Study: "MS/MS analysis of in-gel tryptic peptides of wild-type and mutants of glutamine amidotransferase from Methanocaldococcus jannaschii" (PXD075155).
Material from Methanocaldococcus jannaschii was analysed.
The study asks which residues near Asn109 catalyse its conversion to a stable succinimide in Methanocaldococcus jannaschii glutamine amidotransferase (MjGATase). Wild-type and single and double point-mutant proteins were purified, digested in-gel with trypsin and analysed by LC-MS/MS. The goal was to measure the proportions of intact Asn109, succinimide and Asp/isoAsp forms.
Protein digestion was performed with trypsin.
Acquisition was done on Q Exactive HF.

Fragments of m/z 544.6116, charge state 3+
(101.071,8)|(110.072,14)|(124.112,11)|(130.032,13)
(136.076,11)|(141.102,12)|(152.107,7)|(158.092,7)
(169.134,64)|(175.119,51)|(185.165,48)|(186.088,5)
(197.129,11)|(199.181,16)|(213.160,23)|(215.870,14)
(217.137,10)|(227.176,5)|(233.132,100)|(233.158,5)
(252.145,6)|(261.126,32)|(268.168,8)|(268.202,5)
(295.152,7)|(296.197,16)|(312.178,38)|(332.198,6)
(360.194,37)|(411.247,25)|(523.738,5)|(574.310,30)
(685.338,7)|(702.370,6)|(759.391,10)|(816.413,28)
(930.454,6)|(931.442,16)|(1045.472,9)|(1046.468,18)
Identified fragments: y1 +R (175.119), y2 +H (312.178), y3 +V (411.247), y4 +Y (574.310), y5 +Q (702.370), y6 +G (759.391), y8 +N(deam)G (931.442), y9 +D (1046.468), y9++ (523.738), b2 +M(ox)I (261.126), b3 +V (360.194), b7 (816.413), b9 +GG (930.454), y1-NH3 (158.092), y2-NH3 (295.152), y5-NH3 (685.338), b2-CH4SO (197.129), b3-CH4SO (296.197), a2 (233.132), a3 (332.198), int IV-CO (185.165), int GQ (186.088), int IL-CO (199.181), int IV (213.160), int IL (227.176), Imm-Q (101.071), Imm-H (110.072), Imm-Y (136.076)
Interpretation: M(ox)IVILDN(deam)GGQYVHR
Estimated confidence: confident
Alternatives: nothing close
Modifications: oxidation on M1 and deamidation on N7 | Molecular formula: C71H114N20O22S | Monoisotopic mass: 1630.8137 Da | Matched intensity: 78% | Backbone bonds with an ion: 11 of 13 | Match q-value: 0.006 | Protein: GMP synthase [glutamine-hydrolyzing] subunit A (guaAA, Q58970) | Location: 1-14 | Taxon: Methanocaldococcus jannaschii